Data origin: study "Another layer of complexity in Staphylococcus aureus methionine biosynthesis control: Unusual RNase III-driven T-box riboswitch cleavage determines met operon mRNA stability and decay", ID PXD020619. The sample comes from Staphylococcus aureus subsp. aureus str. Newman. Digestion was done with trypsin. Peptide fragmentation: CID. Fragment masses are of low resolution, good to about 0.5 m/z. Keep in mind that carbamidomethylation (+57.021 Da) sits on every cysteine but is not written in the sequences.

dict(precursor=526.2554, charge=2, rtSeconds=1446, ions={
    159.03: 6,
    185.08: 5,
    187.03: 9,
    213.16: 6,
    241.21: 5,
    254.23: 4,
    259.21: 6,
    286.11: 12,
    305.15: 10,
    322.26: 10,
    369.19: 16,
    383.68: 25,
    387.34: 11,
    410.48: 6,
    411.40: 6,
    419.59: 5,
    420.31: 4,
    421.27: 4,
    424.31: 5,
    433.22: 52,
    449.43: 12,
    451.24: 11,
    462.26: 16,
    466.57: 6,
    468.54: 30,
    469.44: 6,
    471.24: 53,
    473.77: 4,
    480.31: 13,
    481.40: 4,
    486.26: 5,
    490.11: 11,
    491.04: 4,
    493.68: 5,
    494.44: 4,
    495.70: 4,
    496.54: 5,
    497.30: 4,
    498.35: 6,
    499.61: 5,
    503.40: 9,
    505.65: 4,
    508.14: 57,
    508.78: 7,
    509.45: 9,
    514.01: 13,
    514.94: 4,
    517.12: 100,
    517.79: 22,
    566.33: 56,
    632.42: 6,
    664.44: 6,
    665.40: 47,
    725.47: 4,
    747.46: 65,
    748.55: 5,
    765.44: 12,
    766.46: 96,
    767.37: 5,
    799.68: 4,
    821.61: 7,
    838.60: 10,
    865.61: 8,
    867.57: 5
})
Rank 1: DAVTVDEHR(+10.01)
Confidence: 99%
PTMs: a heavy SILAC label on R9
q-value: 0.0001
From protein: FeS assembly protein SufD (sufD, A0A0H3KFA1)
Observed mass: 1050.496 Da
Residues whose order the peaks leave open: D1-A2
Peak assignments:
- 187.03: b2
- 286.11: b3
- 305.15: y2-NH3
- 322.26: y2
- 369.19: b4-H2O
- 383.68: y6^2+
- 387.34: b4
- 433.22: y7^2+
- 451.24: y3
- 486.26: b5
- 517.12: parent-H2O^2+
- 566.33: y4
- 665.40: y5
- 766.46: y6
- 767.37: y6 isotope
- 865.61: y7
- 867.57: b8